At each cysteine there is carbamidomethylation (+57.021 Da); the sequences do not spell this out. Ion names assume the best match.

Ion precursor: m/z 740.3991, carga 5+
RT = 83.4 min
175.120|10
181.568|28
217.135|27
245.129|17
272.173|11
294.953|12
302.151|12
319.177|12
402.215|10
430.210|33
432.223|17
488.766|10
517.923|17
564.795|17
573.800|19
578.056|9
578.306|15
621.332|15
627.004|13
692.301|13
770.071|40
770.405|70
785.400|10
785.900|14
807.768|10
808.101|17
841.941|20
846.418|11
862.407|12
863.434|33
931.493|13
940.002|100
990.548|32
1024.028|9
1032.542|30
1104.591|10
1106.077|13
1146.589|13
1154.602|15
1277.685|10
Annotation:
* 940.002 = y16^2+
* 770.405 = y20^3+ iso1
* 770.071 = y20^3+
* 430.210 = int. PFGQ
* 863.434 = b9
* 990.548 = y8
* 1032.542 = y18^2+
* 841.941 = y14^2+
* 573.800 = b12-18^2+
* 432.223 = b9^2+
* 808.101 = y21^3+ iso1
* 245.129 = b5-18^2+
* 1154.602 = y20^2+
* 578.306 = b6
* 621.332 = y10^2+
* 785.900 = y13^2+ iso1
* 1106.077 = y19^2+
* 1146.589 = b12-18
* 627.004 = y16^3+
* 931.493 = y16-17^2+
* 302.151 = int. PFG
* 272.173 = y2
* 846.418 = b9-17
* 807.768 = y21^3+
* 785.400 = y13^2+
* 1104.591 = y9
* 1277.685 = b13
* 488.766 = b10^2+
* 175.120 = y1
* 1024.028 = y18-17^2+
Candidate peptides: {"QHAGLAGLDISTLLPFGQPVIVNDHNPNSK(ac)IHPR": "good, 90%"}
Measured neutral mass: 3696.959 Da | Residues the ladder does not order: Q1-A6, G7-D9, S11-L13, G17-Q18, P19-V20, V22-D24, P27-H32

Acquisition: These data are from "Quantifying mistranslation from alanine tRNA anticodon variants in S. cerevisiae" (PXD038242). Derived from Saccharomyces cerevisiae. Conditions of this sample: material: cells; medium: medium lacking leucine and uracil. Enzyme used for proteolysis: trypsin. The peptide ions were fragmented by HCD; the mass spectrometer was Orbitrap Eclipse.